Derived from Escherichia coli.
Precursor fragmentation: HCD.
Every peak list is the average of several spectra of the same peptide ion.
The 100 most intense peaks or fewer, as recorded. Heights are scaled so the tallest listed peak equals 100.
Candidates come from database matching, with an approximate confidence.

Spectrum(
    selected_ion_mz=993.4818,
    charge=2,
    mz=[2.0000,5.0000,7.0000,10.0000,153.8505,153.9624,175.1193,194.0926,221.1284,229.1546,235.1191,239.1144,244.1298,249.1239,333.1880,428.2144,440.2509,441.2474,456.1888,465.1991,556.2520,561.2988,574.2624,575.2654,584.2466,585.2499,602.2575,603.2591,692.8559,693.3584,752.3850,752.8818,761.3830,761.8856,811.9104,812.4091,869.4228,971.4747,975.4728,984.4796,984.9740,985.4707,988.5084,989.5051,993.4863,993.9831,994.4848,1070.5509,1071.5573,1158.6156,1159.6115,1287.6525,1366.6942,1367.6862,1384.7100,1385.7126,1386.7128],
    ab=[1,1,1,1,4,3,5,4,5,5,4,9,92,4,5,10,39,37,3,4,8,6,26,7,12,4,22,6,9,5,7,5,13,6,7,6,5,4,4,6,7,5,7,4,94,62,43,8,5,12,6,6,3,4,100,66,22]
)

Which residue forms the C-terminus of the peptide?
R = arginine.

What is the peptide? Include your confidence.
  TFDTHPEGLNLAEVESAR (confidence 0.99)

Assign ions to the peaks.
175.1193,y1
333.1880,y3
561.2988,y5
761.3830,y7
988.5084,y9
1158.6156,y11
1287.6525,y12
1384.7100,y13
692.8559,y13 2+
811.9104,y15 2+
869.4228,y16 2+
249.1239,b2
465.1991,b4
602.2575,b5
971.4747,y9-NH3
1366.6942,y13-H2O
1367.6862,y13-NH3
752.3850,y14-H2O 2+
584.2466,b5-H2O
221.1284,a2
574.2624,a5
984.4796,p-H2O 2+
993.4863,p 2+
235.1191,internal HP
239.1144,internal TH
428.2144,internal NLAE
575.2654,a5 13C
585.2499,b5-H2O 13C
603.2591,b5 13C
693.3584,y13 2+ 13C
752.8818,y14-H2O 2+ 13C
812.4091,y15 2+ 13C
984.9740,p-H2O 2+ 13C
985.4707,p-H2O 2+ 13C2
989.5051,y9 13C
993.9831,p 2+ 13C
994.4848,p 2+ 13C2
1159.6115,y11 13C
1385.7126,y13 13C
1386.7128,y13 13C2

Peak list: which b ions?
b2, b4 and b5.

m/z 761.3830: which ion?
m/z: 761.3830 | Ion: y7 | Description: the last 7 residues (AEVESAR), charge 1+

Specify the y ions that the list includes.
y1, y3, y5, y7, y9, y11, y12, y13, y15 and y16.

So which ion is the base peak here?
m/z 1384.7100 is assigned as y13, that is, the last 13 residues (PEGLNLAEVESAR), charge 1+.